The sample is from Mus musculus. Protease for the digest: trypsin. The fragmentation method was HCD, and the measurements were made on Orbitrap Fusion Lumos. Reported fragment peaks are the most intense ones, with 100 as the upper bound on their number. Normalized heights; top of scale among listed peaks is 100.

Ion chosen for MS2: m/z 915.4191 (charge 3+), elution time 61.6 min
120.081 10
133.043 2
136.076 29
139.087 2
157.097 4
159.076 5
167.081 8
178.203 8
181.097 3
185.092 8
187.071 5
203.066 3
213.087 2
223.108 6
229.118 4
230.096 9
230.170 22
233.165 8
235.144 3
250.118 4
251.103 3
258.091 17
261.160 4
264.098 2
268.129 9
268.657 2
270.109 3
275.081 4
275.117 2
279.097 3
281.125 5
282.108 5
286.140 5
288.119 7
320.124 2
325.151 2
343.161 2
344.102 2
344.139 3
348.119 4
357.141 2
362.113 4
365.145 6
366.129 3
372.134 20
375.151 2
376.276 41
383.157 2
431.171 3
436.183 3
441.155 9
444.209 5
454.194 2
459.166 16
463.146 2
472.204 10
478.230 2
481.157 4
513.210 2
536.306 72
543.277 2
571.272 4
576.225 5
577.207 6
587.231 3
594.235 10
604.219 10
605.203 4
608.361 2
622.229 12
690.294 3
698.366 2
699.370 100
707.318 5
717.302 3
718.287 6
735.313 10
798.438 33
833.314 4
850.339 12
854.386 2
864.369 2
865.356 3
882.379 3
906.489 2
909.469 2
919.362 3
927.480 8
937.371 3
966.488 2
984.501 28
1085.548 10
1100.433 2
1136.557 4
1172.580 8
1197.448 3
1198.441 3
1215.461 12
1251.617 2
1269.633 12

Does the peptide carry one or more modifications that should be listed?
Yes. Modification entry: carbamidomethylation on C4, carbamidomethylation on C20 and a TMT 6/10/11-plex tag on K21.

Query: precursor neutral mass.
That works out to 2743.235 Da: (m/z − 1.00728) × 3.

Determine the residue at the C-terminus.
Lysine, K.

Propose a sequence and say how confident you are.
FLPC[Carbamidomethyl]NSYIDSYDPSTGEVYC[Carbamidomethyl]K[TMT6plex], probability 99%

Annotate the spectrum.
120.08  Imm-F
133.04  Imm-C(cam)
136.08  Imm-Y
157.10  int. PS-28
159.08  int. TG
167.08  int. PS-18
185.09  int. PS
187.07  int. GE
203.07  int. DS
213.09  int. DP
223.11  int. SY-28
229.12  int. ID
230.10  int. PC[Carbamidomethyl]-28
230.17  cleaved tag
233.17  a2
251.10  int. SY
258.09  int. PC[Carbamidomethyl]
261.16  b2
268.13  int. PST-18
268.66  y2^2
270.11  int. TGE-18
275.08  int. C[Carbamidomethyl]N
279.10  int. YD
286.14  int. PST
288.12  int. TGE
343.16  int. PSTG
344.10  int. C[Carbamidomethyl]NS-18
348.12  int. DSY-18
362.11  int. C[Carbamidomethyl]NS
365.15  int. NSY
366.13  int. DSY
372.13  int. PC[Carbamidomethyl]N
375.15  int. STGE
376.28  y1
459.17  int. PC[Carbamidomethyl]NS
472.20  int. PSTGE
478.23  int. NSYI
481.16  int. DSYD
536.31  y2
543.28  y7^2
571.27  int. PSTGEV
622.23  int. PC[Carbamidomethyl]NSY
699.37  y3
735.31  int. PC[Carbamidomethyl]NSYI
798.44  y4
854.39  a7
864.37  b7-18
865.36  b7-17
882.38  b7
909.47  y5-18
927.48  y5
966.49  y6-18
984.50  y6
1085.55  y7
1172.58  y8
1251.62  y9-18
1269.63  y9

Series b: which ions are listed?
b2 and b7.

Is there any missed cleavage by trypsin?
Zero missed sites.